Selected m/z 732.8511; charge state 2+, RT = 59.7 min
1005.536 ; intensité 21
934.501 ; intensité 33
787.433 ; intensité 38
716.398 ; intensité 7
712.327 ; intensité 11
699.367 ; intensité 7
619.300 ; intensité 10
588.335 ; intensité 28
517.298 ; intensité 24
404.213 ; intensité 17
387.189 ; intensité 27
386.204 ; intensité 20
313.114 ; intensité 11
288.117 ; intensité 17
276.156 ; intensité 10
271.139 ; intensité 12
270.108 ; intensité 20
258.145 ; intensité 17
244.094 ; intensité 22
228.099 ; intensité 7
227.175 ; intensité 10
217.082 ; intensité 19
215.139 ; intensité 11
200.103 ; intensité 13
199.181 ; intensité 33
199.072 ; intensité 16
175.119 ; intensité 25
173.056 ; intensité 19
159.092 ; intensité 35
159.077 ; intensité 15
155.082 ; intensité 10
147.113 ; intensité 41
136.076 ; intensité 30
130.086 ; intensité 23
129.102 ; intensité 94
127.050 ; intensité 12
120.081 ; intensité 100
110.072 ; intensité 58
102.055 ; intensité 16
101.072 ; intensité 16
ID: GDASEAFAQALQEK
Posterior probability: 0.99
Alternatives: -
Modifications: none
Elemental formula: C62H97N17O24
Matched intensity: 74%
Stretches of unproven order: G1-D2, S4-E5
Assignments:
- 101.07: Q immonium
- 102.06: E immonium
- 120.08: F immonium
- 129.10: y1-H2O
- 130.09: y1-NH3
- 147.11: y1
- 159.08: int. AS
- 173.06: b2
- 199.07: int. SE-H2O
- 200.10: int. AQ
- 217.08: int. SE
- 244.09: b3
- 258.15: y2-H2O
- 270.11: int. ASE-H2O
- 271.14: int. AQA
- 276.16: y2
- 288.12: int. ASE
- 313.11: b4-H2O
- 386.20: y3-H2O
- 387.19: y3-NH3
- 404.21: y3
- 517.30: y4
- 588.34: y5
- 699.37: y6-NH3
- 716.40: y6
- 787.43: y7
- 934.50: y8
- 1005.54: y9

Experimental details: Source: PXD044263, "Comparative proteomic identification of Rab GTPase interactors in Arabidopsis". The sample originates from Arabidopsis thaliana. Sample conditions: strain: Col-0; material: roots; treatment: naphthyl acetic acid; dose: 5 µM; time: 3 days after treatment (17 days growth); medium: 0.3x Murashige and Skoog, 1% sucrose, liquid; extract: anti-GFP co-immunoprecipitation of crosslinked microsomes. Protease used: trypsin. Measurements were performed with Q Exactive as the instrument.